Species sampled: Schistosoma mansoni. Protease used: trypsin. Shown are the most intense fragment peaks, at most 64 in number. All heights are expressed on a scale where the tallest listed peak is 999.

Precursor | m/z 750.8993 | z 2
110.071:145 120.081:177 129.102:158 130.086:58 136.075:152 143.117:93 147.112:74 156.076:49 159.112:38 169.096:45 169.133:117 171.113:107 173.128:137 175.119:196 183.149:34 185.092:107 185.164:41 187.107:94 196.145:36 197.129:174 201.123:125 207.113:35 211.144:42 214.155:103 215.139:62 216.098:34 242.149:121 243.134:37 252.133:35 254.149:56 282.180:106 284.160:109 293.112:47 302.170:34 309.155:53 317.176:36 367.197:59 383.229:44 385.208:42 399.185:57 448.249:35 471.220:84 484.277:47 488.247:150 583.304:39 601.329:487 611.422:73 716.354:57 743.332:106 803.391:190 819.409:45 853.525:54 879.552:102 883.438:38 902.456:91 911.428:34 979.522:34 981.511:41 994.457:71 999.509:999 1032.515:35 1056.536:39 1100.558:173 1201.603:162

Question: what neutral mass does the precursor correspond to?
1499.784 Da. Working: subtract the proton mass 1.00728 from the m/z, then multiply by 2.

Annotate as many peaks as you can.
y1+ +R (175.12), y4+ +PSE (488.25), y5+ +L (601.33), y6+ +D (716.35), y7+ +S (803.39), y8+ +V (902.46), y9+ +P (999.51), y10+ +T (1100.56), y11+ +T (1201.60), b2+ +VS (187.11), y4-NH3+ (471.22), b2-H2O+ (169.10), b3-H2O+ (282.18), b4-H2O+ (383.23), b5-H2O+ (484.28), a2+ (159.11), int PV-CO (169.13), int SL-CO (173.13), int LP-CO (183.15), int PS (185.09), int PV (197.13), int SL (201.12), int LP (211.14), int LT (215.14), int PVS (284.16), int SLT (302.17), int TPVS (385.21), int PVSD (399.19)

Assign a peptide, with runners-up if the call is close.
1) VSLTTPVSDLPSER (0.99)

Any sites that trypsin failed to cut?
None were missed.